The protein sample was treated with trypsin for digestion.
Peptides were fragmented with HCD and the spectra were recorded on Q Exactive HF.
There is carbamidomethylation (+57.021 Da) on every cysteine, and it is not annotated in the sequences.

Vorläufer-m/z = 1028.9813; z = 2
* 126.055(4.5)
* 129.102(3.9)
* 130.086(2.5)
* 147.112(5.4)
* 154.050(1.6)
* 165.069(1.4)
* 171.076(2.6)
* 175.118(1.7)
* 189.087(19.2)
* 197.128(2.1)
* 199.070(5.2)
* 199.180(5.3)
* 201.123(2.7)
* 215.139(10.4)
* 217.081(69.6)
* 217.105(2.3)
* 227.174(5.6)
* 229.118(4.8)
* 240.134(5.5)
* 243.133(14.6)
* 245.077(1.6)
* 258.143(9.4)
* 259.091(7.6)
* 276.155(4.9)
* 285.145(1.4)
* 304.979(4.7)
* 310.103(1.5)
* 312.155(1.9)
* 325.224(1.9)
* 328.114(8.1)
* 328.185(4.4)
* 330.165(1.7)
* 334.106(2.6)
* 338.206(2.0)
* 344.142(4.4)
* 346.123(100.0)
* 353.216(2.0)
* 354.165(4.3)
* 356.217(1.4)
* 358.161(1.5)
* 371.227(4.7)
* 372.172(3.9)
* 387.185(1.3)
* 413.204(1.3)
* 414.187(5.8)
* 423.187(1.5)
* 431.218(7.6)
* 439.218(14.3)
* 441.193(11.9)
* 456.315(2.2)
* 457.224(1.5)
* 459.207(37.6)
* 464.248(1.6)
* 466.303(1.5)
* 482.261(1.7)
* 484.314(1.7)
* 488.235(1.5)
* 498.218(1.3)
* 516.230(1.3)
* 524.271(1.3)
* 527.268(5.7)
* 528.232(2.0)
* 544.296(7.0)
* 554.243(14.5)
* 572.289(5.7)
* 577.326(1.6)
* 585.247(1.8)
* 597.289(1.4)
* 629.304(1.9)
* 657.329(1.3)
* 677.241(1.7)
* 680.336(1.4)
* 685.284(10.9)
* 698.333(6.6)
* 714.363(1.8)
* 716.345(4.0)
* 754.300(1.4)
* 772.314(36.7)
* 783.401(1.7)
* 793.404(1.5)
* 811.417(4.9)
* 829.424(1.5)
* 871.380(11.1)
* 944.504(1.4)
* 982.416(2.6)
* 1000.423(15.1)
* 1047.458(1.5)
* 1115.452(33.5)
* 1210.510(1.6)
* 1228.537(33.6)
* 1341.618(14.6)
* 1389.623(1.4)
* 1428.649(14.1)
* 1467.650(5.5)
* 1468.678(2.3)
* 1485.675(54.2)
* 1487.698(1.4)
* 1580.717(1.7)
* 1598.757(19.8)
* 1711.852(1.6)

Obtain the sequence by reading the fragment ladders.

The 2+ precursor at m/z 1028.9813 corresponds to a neutral mass of 2055.948 Da.

Reading from the C-terminal end, the y series starts at water plus a proton (19.018):
y1 147.112: +128.094 = K
y2 276.155: +129.043 = E
y3 439.218: +163.063 = Y
y4 554.243: +115.025 = D
y5 685.284: +131.041 = M
y6 772.314: +87.030 = S
y7 871.380: +99.066 = V
y8 1000.423: +129.043 = E
y9 1115.452: +115.029 = D
y10 1228.537: +113.085 = L/I
y11 1341.618: +113.081 = L/I
y12 1428.649: +87.031 = S
y13 1485.675: +57.026 = G
y14 1598.757: +113.082 = L/I
y15 1711.852: +113.095 = L/I
Difference between MH+ and the last y ion: 345.10 = residues not identified by this step

b series, read from the N-terminus, beginning at a proton (1.007):
b2 217.081: +216.074 = perhaps D + T, or E + S (order unknown)
b3 346.123: +129.042 = E
b4 459.207: +113.084 = L/I
b5 572.289: +113.082 = L/I
b7 716.345: +144.056 = perhaps G + S (order unknown)
b8 829.424: +113.079 = L/I

These steps get as far as <216.074>ELLGSLLDEVSMDYEK, leaving the gaps open. Leu and Ile weigh the same, so both are written L.

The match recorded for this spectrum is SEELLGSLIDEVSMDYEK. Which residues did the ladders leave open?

216.074 Da is SE, whose residues add up to 216.075.
The whole peptide comes to 2055.956 Da, against 2055.948 measured.

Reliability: 99%
Assignments: 129.10 = y1-H2O; 130.09 = y1-NH3; 147.11 = y1; 189.09 = a2; 199.07 = b2-H2O; 199.18 = internal-LL-CO; 201.12 = internal-SL; 215.14 = internal-EL-CO; 217.08 = b2; 227.17 = internal-LL; 229.12 = internal-ID; 243.13 = internal-EL; 245.08 = internal-DE; 258.14 = y2-H2O; 259.09 = internal-EE; 276.16 = y2; 328.11 = b3-H2O; 334.11 = internal-SMD; 338.21 = internal-ELL-H2O; 344.14 = internal-DEV; 346.12 = b3; 356.22 = internal-ELL; 358.16 = internal-IDE; 371.23 = internal-LLGS; 439.22 = y3; 441.19 = b4-H2O; 459.21 = b4; 544.30 = a5; 554.24 = y4; 572.29 = b5; 685.28 = y5; 698.33 = b7-H2O; 716.35 = b7; 754.30 = y6-H2O; 772.31 = y6; 811.42 = b8-H2O; 829.42 = b8; 871.38 = y7; 982.42 = y8-H2O; 1000.42 = y8; 1115.45 = y9; 1228.54 = y10; 1341.62 = y11; 1428.65 = y12; 1467.65 = y13-H2O; 1485.68 = y13; 1598.76 = y14; 1711.85 = y15